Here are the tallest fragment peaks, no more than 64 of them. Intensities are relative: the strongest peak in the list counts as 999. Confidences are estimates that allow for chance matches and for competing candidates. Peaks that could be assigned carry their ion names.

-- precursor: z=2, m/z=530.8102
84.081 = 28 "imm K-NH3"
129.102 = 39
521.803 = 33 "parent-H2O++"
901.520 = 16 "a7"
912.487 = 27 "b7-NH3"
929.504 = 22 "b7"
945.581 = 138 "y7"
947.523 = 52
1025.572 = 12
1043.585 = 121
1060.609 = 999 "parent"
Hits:
1. DRKRHHVL [0.90]
Modifications: none
Molecular formula: C45H77N19O11
Theoretical neutral mass: 1059.6050 Da
Mass error: +0.8 ppm
Explained intensity: 85%
Backbone bonds with an ion: 2 of 7
Organism: Homo sapiens
Stretches of unproven order: R2-V7

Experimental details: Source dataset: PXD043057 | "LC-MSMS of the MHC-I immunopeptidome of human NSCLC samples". Sample: Homo sapiens. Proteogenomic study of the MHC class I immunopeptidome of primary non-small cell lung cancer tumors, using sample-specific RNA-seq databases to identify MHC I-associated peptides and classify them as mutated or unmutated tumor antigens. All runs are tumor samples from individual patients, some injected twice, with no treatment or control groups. Conditions of this sample: material: lung tumor tissue; clinical group: non-small cell lung carcinoma; extract: MHC class I immunoprecipitation (W6/32), eluted peptides. Take into account that no protease digestion was applied to these peptides. Spectrometer: orbitrap.